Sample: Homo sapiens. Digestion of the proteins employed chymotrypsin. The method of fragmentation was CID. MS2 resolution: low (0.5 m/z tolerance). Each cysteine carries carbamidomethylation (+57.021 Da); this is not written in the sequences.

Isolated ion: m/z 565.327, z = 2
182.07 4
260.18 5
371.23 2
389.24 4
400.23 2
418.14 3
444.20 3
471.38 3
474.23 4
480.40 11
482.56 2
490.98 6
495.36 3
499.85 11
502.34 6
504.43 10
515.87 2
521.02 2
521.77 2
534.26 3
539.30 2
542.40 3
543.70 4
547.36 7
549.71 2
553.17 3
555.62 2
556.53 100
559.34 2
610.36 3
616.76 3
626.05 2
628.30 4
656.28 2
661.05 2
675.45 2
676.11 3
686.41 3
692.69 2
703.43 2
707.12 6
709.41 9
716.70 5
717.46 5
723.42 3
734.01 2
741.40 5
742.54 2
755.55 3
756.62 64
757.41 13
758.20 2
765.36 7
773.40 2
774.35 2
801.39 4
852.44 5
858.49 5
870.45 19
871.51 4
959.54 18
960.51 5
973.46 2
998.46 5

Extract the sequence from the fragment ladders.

The precursor's neutral mass is 1128.639 Da, given m/z 565.327 and charge 2+.

y-ion series, C-terminus onward, starting at 19.018 (water plus a proton):
y2 260.18: +241.16 = perhaps K/Q + L/I (order unknown)
y3 389.24: +129.06 = E
y4 502.34: +113.10 = L/I
y6 686.41: +184.07 = perhaps A + L/I, or P + S (order unknown)
y7 801.39: +114.98 = D
y8 858.49: +57.10 = G
y9 959.54: +101.05 = T
How far from the last y ion to MH+? 170.11 = perhaps A + V, or G + L/I (order unknown)

The b series goes from the N-terminus, and its starting value is a proton (1.007):
b? 444.20: +443.19 = a gap of unknown composition
b? 628.30: +184.10 = perhaps A + L/I, or P + S (order unknown)
b? 741.40: +113.10 = L/I
b? 870.45: +129.05 = E
b? 998.46: +128.01 = K/Q
Last b -> MH+ - H2O (whole peptide): 113.18 = L/I

Combined: <170.11>TGD<184.10>LE(K/Q)L. These steps give only the mass of each gap. Each L may be isoleucine.

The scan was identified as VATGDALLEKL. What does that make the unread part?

The gap of 170.11 is VA, calculated 170.106.
The gap of 184.10 is AL, calculated 184.121.
Total: 1128.639 Da calculated, 1128.639 Da from the precursor.

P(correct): 99%
Annotated peaks: 260.18 is y2; 371.23 is y3-18; 389.24 is y3; 444.20 is b5; 480.40 is y9(2+); 499.85 is b10(2+); 502.34 is y4; 556.53 is prec-18(2+); 610.36 is b7-18; 628.30 is b7; 686.41 is y6; 723.42 is b8-18; 741.40 is b8; 742.54 is b8+i; 801.39 is y7; 852.44 is b9-18; 858.49 is y8; 870.45 is b9; 871.51 is b9+i; 959.54 is y9; 960.51 is y9+i; 998.46 is b10